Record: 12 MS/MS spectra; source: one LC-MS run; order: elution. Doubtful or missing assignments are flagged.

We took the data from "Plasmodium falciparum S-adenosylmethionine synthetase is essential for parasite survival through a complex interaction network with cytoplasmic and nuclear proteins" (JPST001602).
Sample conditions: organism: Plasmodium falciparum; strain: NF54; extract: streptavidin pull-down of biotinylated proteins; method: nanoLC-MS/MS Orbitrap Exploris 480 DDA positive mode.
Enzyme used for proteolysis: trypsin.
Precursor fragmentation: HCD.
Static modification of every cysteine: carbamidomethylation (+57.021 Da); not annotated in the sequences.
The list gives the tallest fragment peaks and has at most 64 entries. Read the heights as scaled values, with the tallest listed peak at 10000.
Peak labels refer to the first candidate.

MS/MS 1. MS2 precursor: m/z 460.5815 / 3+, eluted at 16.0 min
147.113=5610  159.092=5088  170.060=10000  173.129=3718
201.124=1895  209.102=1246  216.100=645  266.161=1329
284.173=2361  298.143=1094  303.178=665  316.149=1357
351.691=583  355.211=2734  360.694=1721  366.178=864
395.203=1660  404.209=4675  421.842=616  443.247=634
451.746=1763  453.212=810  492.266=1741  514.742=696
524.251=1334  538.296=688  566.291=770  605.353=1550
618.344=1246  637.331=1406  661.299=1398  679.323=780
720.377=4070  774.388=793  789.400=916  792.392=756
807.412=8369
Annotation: nothing assigned
Interpretation: no peptide assigned

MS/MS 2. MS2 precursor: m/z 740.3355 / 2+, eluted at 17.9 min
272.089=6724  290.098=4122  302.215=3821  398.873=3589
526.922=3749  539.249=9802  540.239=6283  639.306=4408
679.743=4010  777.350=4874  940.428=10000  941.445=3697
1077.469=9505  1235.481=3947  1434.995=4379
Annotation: 777.350 (y7), 940.428 (y8 +Y), 1077.469 (y9 +H), 539.249 (y9²⁺), 639.306 (y11²⁺ +SI), 290.098 (b3 +DSS), 540.239 (b5 +IH), 272.089 (b3-H2O)
Interpretation: DSSIHYDEEGTVK 0.90
Matched intensity: 67%
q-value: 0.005
Order taken from the database: D1-S2, D7-K13

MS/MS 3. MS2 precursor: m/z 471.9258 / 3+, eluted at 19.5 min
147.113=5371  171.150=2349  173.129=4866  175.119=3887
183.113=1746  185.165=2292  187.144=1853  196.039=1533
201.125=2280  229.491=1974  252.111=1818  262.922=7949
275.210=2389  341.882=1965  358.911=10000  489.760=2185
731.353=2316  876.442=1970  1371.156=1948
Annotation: nothing assigned
Interpretation: not identified

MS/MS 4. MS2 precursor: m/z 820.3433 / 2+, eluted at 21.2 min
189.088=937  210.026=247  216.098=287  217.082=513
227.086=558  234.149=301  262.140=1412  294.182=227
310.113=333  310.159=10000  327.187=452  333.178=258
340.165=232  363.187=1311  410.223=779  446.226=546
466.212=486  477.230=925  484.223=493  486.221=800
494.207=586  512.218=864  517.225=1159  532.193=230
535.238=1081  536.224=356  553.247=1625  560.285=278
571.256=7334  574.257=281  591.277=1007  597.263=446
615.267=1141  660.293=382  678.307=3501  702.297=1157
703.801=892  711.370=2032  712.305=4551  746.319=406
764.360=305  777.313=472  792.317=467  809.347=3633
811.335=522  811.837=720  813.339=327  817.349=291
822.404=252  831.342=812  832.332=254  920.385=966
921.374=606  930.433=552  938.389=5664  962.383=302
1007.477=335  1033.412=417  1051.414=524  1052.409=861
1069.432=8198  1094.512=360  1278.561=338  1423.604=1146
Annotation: nothing assigned
Interpretation: unassigned

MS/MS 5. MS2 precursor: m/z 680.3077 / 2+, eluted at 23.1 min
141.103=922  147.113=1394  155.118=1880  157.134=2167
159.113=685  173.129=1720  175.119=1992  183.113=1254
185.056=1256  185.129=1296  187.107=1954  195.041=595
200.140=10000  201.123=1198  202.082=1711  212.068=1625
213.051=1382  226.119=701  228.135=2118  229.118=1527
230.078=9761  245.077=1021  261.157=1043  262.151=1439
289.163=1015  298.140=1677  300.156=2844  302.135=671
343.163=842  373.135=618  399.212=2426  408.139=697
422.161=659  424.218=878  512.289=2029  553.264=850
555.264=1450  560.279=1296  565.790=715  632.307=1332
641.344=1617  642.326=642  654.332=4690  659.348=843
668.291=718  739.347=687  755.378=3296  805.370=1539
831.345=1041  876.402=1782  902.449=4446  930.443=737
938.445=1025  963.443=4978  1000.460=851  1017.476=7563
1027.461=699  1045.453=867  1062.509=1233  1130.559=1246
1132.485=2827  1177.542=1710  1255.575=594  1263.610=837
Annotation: 147.113 (y1 +K), 261.157 (y2 +N), 424.218 (y3 +Y), 553.264 (y4 +E), 668.291 (y5 +D), 831.345 (y6 +Y), 1045.453 (y8 +DV), 1132.485 (y9 +S), 228.135 (b2 +NI), 298.140 (b3-NH3), 200.140 (a2)
Interpretation: NISDVYDEYNK 0.98
Matched intensity: 20%
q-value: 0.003
Order taken from the database: N1-I2, D4-V5
Likely co-fragmented peptide: DNIDFNELHSR, 2+, precursor 680.32. Ions: 175.119 (y1), 230.078 (b2), 262.151 (y2), 343.163 (b3), 399.212 (y3), 755.378 (y6), 902.449 (y7), 1017.476 (y8), 1130.559 (y9)

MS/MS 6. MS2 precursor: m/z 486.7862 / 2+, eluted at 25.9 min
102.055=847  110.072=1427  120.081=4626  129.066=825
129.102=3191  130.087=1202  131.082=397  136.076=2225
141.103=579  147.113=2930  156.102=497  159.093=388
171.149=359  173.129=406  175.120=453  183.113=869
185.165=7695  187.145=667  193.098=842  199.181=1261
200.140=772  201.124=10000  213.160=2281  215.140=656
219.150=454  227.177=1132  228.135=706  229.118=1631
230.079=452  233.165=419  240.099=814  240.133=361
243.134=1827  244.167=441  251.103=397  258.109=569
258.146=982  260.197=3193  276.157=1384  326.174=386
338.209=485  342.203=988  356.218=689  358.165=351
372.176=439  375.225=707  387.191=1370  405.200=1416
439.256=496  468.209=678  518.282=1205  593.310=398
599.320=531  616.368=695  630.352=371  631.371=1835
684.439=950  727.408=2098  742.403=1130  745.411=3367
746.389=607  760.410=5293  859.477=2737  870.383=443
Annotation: 147.113 (y1 +K), 276.157 (y2 +E), 405.200 (y3 +E), 518.282 (y4 +I), 631.371 (y5 +L), 760.410 (y6 +E), 859.477 (y7 +V), 213.160 (b2 +IV), 342.203 (b3 +E), 129.102 (y1-H2O), 130.087 (y1-NH3), 258.146 (y2-H2O), 387.191 (y3-H2O), 742.403 (y6-H2O), 185.165 (a2), 338.209 (internal ELI-H2O), 356.218 (internal ELI), 372.176 (internal IEE), 102.055 (immonium E)
Interpretation: IVELIEEK 0.99
Matched intensity: 42%
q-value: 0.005
Order taken from the database: none

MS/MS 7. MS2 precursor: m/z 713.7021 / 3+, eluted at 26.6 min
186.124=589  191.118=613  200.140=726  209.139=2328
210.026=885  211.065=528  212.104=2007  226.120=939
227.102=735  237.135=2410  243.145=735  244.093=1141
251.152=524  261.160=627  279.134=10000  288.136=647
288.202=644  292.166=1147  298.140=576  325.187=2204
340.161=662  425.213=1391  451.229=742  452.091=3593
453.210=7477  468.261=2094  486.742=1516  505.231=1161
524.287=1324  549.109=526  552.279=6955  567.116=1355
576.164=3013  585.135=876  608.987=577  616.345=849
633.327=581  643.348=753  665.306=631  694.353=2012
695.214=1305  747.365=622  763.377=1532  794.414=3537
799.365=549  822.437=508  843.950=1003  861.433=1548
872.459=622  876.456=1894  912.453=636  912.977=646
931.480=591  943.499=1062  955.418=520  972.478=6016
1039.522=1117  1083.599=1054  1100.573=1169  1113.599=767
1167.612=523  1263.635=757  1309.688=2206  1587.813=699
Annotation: nothing assigned
Interpretation: unassigned

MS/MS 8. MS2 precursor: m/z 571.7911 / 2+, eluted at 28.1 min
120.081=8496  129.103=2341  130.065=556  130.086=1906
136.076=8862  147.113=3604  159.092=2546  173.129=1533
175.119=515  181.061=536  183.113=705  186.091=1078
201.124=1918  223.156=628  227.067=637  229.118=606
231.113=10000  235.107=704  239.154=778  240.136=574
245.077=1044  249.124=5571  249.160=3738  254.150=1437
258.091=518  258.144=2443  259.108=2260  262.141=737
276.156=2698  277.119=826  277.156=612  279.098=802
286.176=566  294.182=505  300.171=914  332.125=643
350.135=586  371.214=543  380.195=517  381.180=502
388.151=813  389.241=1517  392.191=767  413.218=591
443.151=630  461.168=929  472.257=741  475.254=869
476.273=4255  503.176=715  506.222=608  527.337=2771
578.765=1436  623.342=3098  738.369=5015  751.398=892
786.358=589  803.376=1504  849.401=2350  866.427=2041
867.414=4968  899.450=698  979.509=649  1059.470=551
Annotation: 147.113 (y1 +K), 276.156 (y2 +E), 389.241 (y3 +L), 623.342 (y5 +SF), 738.369 (y6 +D), 129.103 (y1-H2O), 130.086 (y1-NH3), 258.144 (y2-H2O), 332.125 (internal DSF-H2O), 350.135 (internal DSF), 120.081 (immonium F)
Interpretation: KFEDSFLEK 0.90
Matched intensity: 28%
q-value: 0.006
Order taken from the database: K1-E3, S5-F6
Likely co-fragmented peptide: YLDYLNVDK, 2+, precursor 571.79. Ions: 262.141 (y2), 277.156 (b2), 475.254 (y4), 751.398 (y6), 866.427 (y7), 979.509 (y8)

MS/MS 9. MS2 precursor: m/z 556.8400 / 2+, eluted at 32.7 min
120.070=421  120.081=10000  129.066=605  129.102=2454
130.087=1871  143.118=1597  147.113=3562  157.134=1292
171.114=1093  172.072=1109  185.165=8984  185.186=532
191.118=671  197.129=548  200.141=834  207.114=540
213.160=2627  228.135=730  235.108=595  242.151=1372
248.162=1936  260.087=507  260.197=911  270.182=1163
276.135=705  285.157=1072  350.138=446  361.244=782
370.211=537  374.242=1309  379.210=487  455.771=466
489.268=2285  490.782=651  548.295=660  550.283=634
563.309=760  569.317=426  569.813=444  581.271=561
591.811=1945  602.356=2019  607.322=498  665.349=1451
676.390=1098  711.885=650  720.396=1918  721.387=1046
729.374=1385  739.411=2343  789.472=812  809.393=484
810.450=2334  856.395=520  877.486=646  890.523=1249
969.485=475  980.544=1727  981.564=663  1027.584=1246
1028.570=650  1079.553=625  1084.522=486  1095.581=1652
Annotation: nothing assigned
Interpretation: unidentified
Seems to contain ions of: GGIGNIQHTLISDITK, 3+, precursor 556.31. Ions: 147.113 (y1), 228.135 (b3), 248.162 (y2), 285.157 (b4), 361.244 (y3), 676.390 (y6), 789.472 (y7), 890.523 (y8), 1027.584 (y9)

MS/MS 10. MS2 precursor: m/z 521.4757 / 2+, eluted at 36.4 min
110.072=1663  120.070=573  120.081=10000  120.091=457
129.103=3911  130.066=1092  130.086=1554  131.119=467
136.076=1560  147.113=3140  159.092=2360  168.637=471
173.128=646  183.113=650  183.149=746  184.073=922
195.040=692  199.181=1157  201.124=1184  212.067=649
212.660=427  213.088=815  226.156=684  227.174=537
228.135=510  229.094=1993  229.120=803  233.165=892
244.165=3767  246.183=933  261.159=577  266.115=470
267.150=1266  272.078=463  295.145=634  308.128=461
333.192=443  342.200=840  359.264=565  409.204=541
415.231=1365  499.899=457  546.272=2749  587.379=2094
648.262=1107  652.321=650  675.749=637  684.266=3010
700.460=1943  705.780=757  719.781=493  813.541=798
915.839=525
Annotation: nothing assigned
Interpretation: no peptide assigned

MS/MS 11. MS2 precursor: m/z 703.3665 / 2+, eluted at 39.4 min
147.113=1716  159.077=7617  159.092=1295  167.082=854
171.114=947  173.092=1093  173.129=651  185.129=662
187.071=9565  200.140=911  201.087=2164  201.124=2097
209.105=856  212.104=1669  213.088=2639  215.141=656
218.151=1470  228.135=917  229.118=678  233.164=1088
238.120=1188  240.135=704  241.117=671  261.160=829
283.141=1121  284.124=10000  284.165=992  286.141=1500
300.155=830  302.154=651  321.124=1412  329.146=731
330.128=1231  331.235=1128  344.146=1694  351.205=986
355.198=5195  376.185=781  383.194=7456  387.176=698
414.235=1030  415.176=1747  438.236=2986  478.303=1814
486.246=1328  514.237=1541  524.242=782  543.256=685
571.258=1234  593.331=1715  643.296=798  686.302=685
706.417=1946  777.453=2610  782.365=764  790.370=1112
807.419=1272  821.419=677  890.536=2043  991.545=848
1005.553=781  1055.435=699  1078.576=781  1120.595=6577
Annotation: nothing assigned
Interpretation: none found

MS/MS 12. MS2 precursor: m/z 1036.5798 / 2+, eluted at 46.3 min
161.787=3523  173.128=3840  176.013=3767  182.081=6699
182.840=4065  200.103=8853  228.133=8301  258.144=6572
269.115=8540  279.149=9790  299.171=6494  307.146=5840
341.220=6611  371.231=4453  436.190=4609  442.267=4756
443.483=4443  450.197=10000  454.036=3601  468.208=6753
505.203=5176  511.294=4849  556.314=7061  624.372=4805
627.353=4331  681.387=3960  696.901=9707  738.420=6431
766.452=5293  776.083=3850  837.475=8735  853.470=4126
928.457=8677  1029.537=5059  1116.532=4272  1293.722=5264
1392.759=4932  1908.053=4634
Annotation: nothing assigned
Interpretation: none found